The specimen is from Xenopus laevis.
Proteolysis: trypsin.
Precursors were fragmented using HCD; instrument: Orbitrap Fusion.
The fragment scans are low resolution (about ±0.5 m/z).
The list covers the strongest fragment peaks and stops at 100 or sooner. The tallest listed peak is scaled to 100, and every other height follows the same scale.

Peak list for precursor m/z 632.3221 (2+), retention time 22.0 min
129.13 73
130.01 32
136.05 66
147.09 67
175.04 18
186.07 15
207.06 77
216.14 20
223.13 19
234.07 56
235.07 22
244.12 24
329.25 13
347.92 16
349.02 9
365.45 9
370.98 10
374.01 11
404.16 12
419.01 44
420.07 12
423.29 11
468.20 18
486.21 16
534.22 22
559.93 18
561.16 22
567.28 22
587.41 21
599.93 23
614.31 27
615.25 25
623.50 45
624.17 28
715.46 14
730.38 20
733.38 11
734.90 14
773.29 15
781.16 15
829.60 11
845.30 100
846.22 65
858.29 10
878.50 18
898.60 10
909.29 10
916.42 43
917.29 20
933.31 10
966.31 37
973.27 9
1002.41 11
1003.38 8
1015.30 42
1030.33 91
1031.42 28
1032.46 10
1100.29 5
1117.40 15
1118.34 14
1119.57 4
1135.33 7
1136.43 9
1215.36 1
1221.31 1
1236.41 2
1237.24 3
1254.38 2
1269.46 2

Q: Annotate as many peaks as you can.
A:
y(1) 147.09
y(2) 234.07
y(4) 419.01
y(5) 534.22
b(2) 244.12
b(4) 486.21
b(6) 730.38
b(7) 845.30
b(7)++ 423.29
b(8) 916.42
b(9) 1030.33
b(10) 1117.40
y(1)-H2O 129.13
b(4)-H2O 468.20
b(10)-NH3 1100.29
a(2) 216.14
a(3) 329.25
y(9)-H2O or a(9) 1002.41
precursor-H2O++ 623.50
y(4) isotope 420.07
b(7) isotope 846.22
b(8) isotope 917.29
b(9) isotope 1031.42
b(10) isotope 1118.34

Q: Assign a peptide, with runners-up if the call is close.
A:
1. SRLEMLDANSK (confidence 0.99)

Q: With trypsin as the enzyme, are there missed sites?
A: 1, located after R2.

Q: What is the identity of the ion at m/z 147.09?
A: Peak at m/z 147.09, assigned y(1): the last residue (K), charge 1+.

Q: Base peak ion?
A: The peak at m/z 845.30 comes from b(7), that is, the first 7 residues (SRLEMLD), charge 1+.

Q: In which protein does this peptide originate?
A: Clathrin light chain (clta.S, A0A8J1LUJ5), residues 104 to 114 (other genes whose proteins hold it: 1).